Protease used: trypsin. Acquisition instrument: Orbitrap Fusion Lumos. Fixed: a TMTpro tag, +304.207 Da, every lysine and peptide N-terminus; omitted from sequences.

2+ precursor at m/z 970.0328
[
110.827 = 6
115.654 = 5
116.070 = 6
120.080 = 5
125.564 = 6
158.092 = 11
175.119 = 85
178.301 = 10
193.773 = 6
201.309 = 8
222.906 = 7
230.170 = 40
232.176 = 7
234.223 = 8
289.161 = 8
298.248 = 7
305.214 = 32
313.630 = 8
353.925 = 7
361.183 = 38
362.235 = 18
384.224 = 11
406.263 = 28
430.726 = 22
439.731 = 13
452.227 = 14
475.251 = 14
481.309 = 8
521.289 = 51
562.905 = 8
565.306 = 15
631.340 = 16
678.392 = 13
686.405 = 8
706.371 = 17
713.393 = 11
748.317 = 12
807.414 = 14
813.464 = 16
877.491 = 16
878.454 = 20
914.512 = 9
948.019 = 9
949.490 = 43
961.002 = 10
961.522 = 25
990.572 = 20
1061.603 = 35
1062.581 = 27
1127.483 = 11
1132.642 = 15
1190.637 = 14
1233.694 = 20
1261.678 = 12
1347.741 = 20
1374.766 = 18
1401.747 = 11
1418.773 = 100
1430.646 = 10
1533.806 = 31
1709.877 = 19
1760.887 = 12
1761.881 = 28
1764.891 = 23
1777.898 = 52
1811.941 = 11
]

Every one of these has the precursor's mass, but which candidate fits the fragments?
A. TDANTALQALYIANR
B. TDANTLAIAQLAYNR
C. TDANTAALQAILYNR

Option C.

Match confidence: 0.99
Peak identities:
- y(1)-NH3, 158.092
- y(1), 175.119
- y(2), 289.161
- cleaved tag, 305.214
- int. AALQ, 384.224
- b(1), 406.263
- y(3), 452.227
- b(2), 521.289
- y(4), 565.306
- y(5), 678.392
- b(4), 706.371
- b(5), 807.414
- y(7), 877.491
- b(6), 878.454
- b(7), 949.490
- p-NH3(2+), 961.522
- y(8), 990.572
- y(9), 1061.603
- b(8), 1062.581
- y(10), 1132.642
- b(9), 1190.637
- y(11), 1233.694
- b(10), 1261.678
- y(12), 1347.741
- b(11), 1374.766
- y(13)-NH3, 1401.747
- y(13), 1418.773
- y(14), 1533.806